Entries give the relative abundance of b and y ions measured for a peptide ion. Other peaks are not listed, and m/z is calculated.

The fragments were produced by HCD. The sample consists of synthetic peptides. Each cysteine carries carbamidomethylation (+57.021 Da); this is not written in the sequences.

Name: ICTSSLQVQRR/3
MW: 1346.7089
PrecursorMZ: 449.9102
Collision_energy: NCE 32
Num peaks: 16
175.119 8 y1
274.122 5 b2
279.677 1 y4++
331.220 1 y2
343.706 1 y5++
375.170 1 b3
400.248 2 y6++
443.764 5 y7++
459.279 1 y3
487.281 17 y8++
537.804 84 y9++
558.347 1 y4
587.306 1 b10++
617.820 100 y10++
686.406 1 y5
973.554 1 y8

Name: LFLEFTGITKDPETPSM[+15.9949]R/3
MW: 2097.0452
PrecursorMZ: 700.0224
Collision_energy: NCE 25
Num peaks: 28
253.623 4 y4++
261.160 64 b2
304.147 2 y5++
374.244 13 b3
409.186 1 y3
417.195 14 y7++
474.708 1 y8++
503.286 10 b4
506.239 16 y4
538.756 6 y9++
607.287 12 y5
633.342 6 b11++
645.822 5 y11++
650.355 4 b5
674.332 34 y12++
724.856 39 y13++
736.329 2 y6
751.403 2 b6
798.390 50 y14++
808.424 4 b7
833.382 20 y7
862.912 51 y15++
919.454 100 y16++
921.508 4 b8
948.409 7 y8
992.988 14 y17++
1177.552 2 y10
1265.678 5 b11

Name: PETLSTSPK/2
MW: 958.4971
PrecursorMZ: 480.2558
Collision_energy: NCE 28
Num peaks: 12
147.113 15 y1
227.103 62 b2
244.166 25 y2
328.150 20 b3
331.198 5 y3
441.234 7 b4
519.277 24 y5
528.266 5 b5
632.361 15 y6
716.346 6 b7
733.409 100 y7
862.452 44 y8

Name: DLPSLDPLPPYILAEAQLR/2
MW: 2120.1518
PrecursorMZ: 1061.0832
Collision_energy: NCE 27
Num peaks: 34
175.119 2 y1
229.118 3 b2
288.203 1 y2
326.171 6 b3
413.203 100 b4
416.262 2 y3
487.299 4 y4
526.287 6 b5
587.335 1 y10++
616.341 3 y5
635.861 45 y11++
641.314 8 b6
687.378 4 y6
738.367 4 b7
740.930 8 y13++
798.443 3 y14++
800.462 6 y7
851.451 20 b8
854.985 1 y15++
913.547 2 y8
947.028 46 y17++
948.504 1 b9
1003.570 1 y18++
1173.663 7 y10
1208.620 1 b11
1270.715 84 y11
1321.704 1 b12
1383.799 3 y12
1434.788 1 b13
1480.852 59 y13
1595.879 21 y14
1708.963 1 y15
1795.995 1 y16
1893.048 1 y17

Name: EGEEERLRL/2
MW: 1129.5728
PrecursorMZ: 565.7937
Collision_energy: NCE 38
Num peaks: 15
132.102 5 y1
187.071 19 b2
279.198 18 y4++
288.203 22 y2
316.114 7 b3
343.719 28 y5++
401.287 16 y3
408.240 14 y6++
445.157 2 b4
472.762 3 y7++
500.246 100 b8++
501.272 36 y8++
557.388 1 y4
730.300 7 b6
843.384 6 b7

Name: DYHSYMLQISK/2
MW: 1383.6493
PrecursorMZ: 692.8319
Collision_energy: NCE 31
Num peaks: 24
147.113 24 y1
234.145 75 y2
347.229 33 y3
399.150 4 b6++
416.156 68 b3
455.692 5 b7++
475.287 15 y4
503.188 25 b4
519.721 5 b8++
553.787 100 y9++
576.263 1 b9++
588.372 15 y5
619.779 1 b10++
635.318 16 y10++
666.252 18 b5
719.412 20 y6
797.292 43 b6
882.475 35 y7
910.376 33 b7
969.507 91 y8
1038.435 37 b8
1106.566 13 y9
1151.519 8 b9
1238.551 1 b10

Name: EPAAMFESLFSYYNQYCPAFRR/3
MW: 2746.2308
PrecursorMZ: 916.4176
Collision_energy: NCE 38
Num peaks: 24
175.119 80 y1
227.103 10 b2
298.140 10 b3
369.177 17 b4
403.708 8 y6++
500.217 8 b5
549.269 7 y8++
606.291 13 y9++
646.378 19 y5
687.822 19 y10++
769.354 29 y11++
806.409 14 y6
812.870 40 y12++
886.404 57 y13++
942.946 28 y14++
969.472 7 y7
986.462 85 y15++
1050.983 78 y16++
1124.518 100 y17++
1190.038 63 y18++
1225.556 24 y19++
1261.075 18 y20++
1374.637 8 y10
1624.733 7 y12

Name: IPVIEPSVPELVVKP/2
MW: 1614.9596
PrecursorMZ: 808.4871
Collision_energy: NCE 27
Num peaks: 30
116.071 6 y1
211.144 40 b2
244.166 37 y2
310.213 76 b3
343.234 10 y3
423.297 29 b4
442.302 5 y4
484.295 3 y9++
532.821 9 y10++
552.339 84 b5
555.386 4 y5
649.392 7 b6
684.429 6 y6
703.419 42 y13++
736.424 2 b7
751.945 43 y14++
781.482 18 y7
835.492 38 b8
880.550 2 y8
932.545 2 b9
967.582 26 y9
1061.588 18 b10
1064.635 100 y10
1174.672 18 b11
1193.678 32 y11
1273.740 18 b12
1306.762 23 y12
1372.809 18 b13
1405.830 11 y13
1502.883 2 y14

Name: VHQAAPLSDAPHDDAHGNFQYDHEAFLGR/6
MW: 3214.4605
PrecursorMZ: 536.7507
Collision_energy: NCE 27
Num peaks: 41
175.119 3 y1
218.619 10 b4++
232.140 3 y2
237.135 27 b2
254.137 17 b5++
302.664 24 b6++
345.224 6 y3
359.206 2 b7++
365.193 32 b3
415.219 21 y7++
436.230 100 b4
461.554 1 y11+++
472.733 3 y8++
492.293 13 y4
507.267 93 b5
554.265 5 y9++
563.330 28 y5
587.941 27 y15+++
604.320 2 b6
618.294 4 y10++
626.284 30 y16+++
664.626 11 y17+++
691.828 8 y11++
692.373 20 y6
710.312 23 y18+++
742.663 47 y19+++
748.849 5 y12++
766.342 25 y20+++
777.360 25 y13++
804.684 15 y21+++
829.432 11 y7
833.695 75 y22+++
845.890 7 y14++
860.395 1 b17++
871.390 20 y23+++
938.922 1 y16++
944.458 3 y8
996.435 6 y17++
1064.965 3 y18++
1107.522 5 y9
1113.491 2 y19++

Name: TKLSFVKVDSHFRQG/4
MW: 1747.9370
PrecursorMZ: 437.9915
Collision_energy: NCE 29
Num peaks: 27
204.098 2 y2
230.150 10 b2
322.667 12 y5++
343.234 3 b3
358.521 2 y9+++
360.199 10 y3
366.183 54 y6++
391.544 5 y10+++
423.696 6 y7++
430.266 2 b4
440.567 15 y11+++
469.577 27 y12+++
473.230 31 y8++
507.267 100 y4
507.272 100 y13+++
509.800 5 b9++
537.278 57 y9++
549.970 18 y14+++
577.334 8 b5
586.812 23 y10++
644.326 3 y5
660.346 20 y11++
703.862 41 y12++
760.404 6 y13++
846.385 10 y7
945.454 8 y8
1073.549 3 y9

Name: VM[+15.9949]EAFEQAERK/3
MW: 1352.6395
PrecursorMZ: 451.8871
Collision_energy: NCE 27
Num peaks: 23
147.113 3 y1
152.111 4 y2++
247.111 16 b2
252.150 3 y4++
303.214 10 y2
316.180 6 y5++
376.154 5 b3
380.701 6 y6++
432.257 13 y3
447.191 13 b4
454.235 19 y7++
489.754 26 y8++
503.294 36 y4
554.275 90 y9++
594.259 12 b5
627.793 100 y10++
631.352 27 y5
723.302 5 b6
760.395 18 y6
851.360 1 b7
907.463 13 y7
978.500 8 y8
1107.543 1 y9

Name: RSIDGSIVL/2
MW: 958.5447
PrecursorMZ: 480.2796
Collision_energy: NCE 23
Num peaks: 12
132.102 15 y1
231.170 22 y2
308.656 1 b6++
344.254 1 y3
357.224 1 b3
365.198 7 b7++
414.732 8 b8++
472.251 1 b4
529.273 1 b5
616.305 15 b6
729.389 100 b7
828.457 33 b8

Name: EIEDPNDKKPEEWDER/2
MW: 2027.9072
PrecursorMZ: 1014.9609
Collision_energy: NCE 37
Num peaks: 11
175.119 17 y1
243.134 10 b2
304.162 62 y2
419.188 7 y3
605.268 11 y4
734.310 9 y5
771.863 9 y12++
960.406 100 y7
1088.501 20 y8
1216.596 13 y9
1331.623 6 y10